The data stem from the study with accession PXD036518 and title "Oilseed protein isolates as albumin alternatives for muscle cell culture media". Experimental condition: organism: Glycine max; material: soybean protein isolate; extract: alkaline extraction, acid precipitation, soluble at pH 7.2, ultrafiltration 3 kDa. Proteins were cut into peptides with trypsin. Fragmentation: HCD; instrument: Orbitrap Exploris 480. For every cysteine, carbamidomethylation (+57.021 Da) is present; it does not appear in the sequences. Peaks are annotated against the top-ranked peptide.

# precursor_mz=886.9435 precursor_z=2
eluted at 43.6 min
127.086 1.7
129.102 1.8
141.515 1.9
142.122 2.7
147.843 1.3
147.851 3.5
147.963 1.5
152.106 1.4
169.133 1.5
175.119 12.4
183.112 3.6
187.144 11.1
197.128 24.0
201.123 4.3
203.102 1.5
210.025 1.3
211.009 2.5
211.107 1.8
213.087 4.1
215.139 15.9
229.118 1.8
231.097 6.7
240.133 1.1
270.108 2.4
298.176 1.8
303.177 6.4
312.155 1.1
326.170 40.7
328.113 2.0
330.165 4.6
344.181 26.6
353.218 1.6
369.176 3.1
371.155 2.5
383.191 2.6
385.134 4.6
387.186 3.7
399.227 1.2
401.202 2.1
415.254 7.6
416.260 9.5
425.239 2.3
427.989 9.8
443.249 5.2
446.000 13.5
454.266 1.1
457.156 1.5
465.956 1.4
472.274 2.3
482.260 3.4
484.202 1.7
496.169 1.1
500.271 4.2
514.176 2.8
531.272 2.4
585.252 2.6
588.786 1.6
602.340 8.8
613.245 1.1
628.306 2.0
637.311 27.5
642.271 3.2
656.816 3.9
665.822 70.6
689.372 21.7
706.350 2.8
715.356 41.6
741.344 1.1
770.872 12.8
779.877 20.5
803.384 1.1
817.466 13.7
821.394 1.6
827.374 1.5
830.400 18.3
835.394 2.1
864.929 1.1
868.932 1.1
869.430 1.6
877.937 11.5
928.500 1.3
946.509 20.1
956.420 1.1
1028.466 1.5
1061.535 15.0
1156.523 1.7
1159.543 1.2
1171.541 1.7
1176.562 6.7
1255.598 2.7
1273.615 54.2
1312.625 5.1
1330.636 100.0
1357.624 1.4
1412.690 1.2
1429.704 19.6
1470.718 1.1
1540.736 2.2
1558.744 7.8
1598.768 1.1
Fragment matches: 175.119 y1 | 303.177 y2 | 416.260 y3 | 602.340 y4 | 689.372 y5 | 817.466 y6 | 946.509 y7 | 1061.535 y8 | 531.272 y8^2+ | 1176.562 y9 | 588.786 y9^2+ | 1273.615 y10 | 637.311 y10^2+ | 1330.636 y11 | 665.822 y11^2+ | 1429.704 y12 | 715.356 y12^2+ | 1558.744 y13 | 779.877 y13^2+ | 830.400 y14^2+ | 215.139 b2 | 344.181 b3 | 443.249 b4 | 500.271 b5 | 827.374 b8 | 956.420 b9 | 1171.541 b11 | 1357.624 b12 | 1470.718 b13 | 1598.768 b14 | 928.500 y7-18 | 1159.543 y9-17 | 1255.598 y10-18 | 628.306 y10-18^2+ | 1312.625 y11-18 | 656.816 y11-18^2+ | 1412.690 y12-17 | 706.350 y12-18^2+ | 1540.736 y13-18 | 770.872 y13-18^2+ | 821.394 y14-18^2+ | 197.128 b2-18 | 326.170 b3-18 | 425.239 b4-18 | 482.260 b5-18 | 187.144 a2 | 415.254 a4 | 472.274 a5 | 877.937 prec-18^2+ | 201.123 EV-28 internal | 203.102 TE-28 internal | 211.107 EV-18 internal | 213.087 PD internal | 229.118 EV internal | 231.097 TE internal | 270.108 GPD internal | 312.155 TEV-18 internal | 328.113 PDD internal | 330.165 TEV internal | 369.176 VGPD internal | 383.191 EVGP internal | 385.134 GPDD internal | 387.186 TEVG internal | 457.156 PDDE internal | 585.252 PDDEK internal
ID: LTEVGPDDEKSWLQR, probability 0.99
Chemical formula: C77H121N21O27
Monoisotopic mass: 1771.8741 Da
Precursor mass error: -0.9 ppm
Intensity explained: 90%
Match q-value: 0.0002
Order not fixed by the main ion series: none